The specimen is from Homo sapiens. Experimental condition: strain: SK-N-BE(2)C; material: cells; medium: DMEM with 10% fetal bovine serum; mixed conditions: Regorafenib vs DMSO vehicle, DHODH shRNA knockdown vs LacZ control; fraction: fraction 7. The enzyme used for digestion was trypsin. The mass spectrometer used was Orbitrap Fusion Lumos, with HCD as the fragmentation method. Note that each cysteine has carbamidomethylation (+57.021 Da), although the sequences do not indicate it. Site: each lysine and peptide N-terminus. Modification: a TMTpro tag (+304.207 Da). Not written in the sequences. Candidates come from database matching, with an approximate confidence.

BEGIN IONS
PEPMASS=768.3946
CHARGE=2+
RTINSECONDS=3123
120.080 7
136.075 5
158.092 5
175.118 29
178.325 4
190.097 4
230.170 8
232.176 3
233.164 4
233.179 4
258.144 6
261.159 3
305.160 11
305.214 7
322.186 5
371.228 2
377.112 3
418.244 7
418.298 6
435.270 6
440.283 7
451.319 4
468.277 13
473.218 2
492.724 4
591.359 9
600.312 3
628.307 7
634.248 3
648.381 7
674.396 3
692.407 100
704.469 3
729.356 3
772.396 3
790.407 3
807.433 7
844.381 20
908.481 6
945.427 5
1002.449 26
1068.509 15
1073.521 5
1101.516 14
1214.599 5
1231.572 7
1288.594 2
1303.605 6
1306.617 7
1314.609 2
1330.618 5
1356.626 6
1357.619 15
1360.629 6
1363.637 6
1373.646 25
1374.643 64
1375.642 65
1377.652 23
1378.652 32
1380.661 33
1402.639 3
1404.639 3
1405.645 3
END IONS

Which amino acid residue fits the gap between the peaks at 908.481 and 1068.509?
A residue mass of 160.031, that of cysteine (C) with carbamidomethylation, matches the observed gap of 160.028.

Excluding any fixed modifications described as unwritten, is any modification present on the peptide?
No, none to report.

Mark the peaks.
y1 +R = 175.118, y2 +F = 322.186, y3 +L = 435.270, y5 +GV = 591.359, y6 +T = 692.407, y7 +D = 807.433, y8 +T = 908.481, y9 +C = 1068.509, b1 +Y = 468.277, b2 +C = 628.307, b3 +T = 729.356, b4 +D = 844.381, b5 +T = 945.427, b6 +G = 1002.449, b7 +V = 1101.516, b8 +L = 1214.599, y1-NH3 = 158.092, y2-NH3 = 305.160, y3-NH3 = 418.244, y6-H2O = 674.396, y7-NH3 = 790.407, a1 = 440.283, a2 = 600.312, a7 = 1073.521, int LF-CO = 233.164, int TGV = 258.144, int LF = 261.159, int TGVL = 371.228, int CTD = 377.112, imm. F = 120.080, imm. Y = 136.075, intact tag = 305.214

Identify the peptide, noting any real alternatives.
- YCTDTGVLFR | firm, 99%

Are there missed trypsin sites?
Missed sites: 0.